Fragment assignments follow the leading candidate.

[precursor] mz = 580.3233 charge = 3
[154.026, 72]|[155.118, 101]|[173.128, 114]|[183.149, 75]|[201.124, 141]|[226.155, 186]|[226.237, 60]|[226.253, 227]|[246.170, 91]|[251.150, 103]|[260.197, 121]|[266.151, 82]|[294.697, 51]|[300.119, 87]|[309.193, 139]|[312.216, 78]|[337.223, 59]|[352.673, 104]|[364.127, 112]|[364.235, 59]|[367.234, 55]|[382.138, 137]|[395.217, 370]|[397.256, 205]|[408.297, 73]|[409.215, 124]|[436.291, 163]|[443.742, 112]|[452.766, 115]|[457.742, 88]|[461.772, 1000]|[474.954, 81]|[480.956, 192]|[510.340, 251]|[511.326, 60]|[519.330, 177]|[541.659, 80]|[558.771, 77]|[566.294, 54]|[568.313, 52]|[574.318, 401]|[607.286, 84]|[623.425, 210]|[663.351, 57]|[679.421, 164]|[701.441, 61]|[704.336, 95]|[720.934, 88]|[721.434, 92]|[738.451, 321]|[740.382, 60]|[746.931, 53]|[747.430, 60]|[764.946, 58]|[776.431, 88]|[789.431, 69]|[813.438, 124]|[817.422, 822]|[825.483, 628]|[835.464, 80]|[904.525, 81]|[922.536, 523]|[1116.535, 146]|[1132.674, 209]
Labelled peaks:
ion	m/z
y2	260.20
y3	397.26
y4	510.34
y5	623.43
y5^2+	312.22
y6	738.45
y7	825.48
y8	922.54
y8^2+	461.77
y10	1132.67
y12^2+	679.42
y14^2+	813.44
b2	201.12
b3	382.14
b5	607.29
b6	704.34
b6^2+	352.67
b7	817.42
b7^2+	409.22
b8^2+	457.74
b10	1116.54
b10^2+	558.77
b13^2+	740.38
y8-H2O	904.53
y8-H2O^2+	452.77
y13-H3PO4^2+	720.93
b3-H2O	364.13
a2	173.13
a7	789.43
parent-H2O^3+	574.32
int PK	226.16
int LH	251.15
int PSD	300.12
int LLH	364.24
int PKPL	436.29
int PSDLLH	663.35
y13-H3PO4^2+ isotope	721.43
Putative peptide: LST[+79.9663]PKPLPSDLLHLK
Confidence: near certain
Monoisotopic mass: 1737.9430 Da; Precursor mass error: +2.9 ppm; Backbone bonds with an ion: 12 of 14; Residues whose order the peaks leave open: P4-K5, L14-K15

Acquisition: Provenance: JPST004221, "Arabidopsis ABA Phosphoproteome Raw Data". Taxonomy: Arabidopsis thaliana. The sample: strain: Col-0; genotype: wild type; material: shoot; treatment: abscisic acid (ABA); dose: 50 µM; time: 90 min; extract: phosphopeptide enrichment (HAMMOC). The digesting enzyme was trypsin. Measured on Q Exactive (HCD).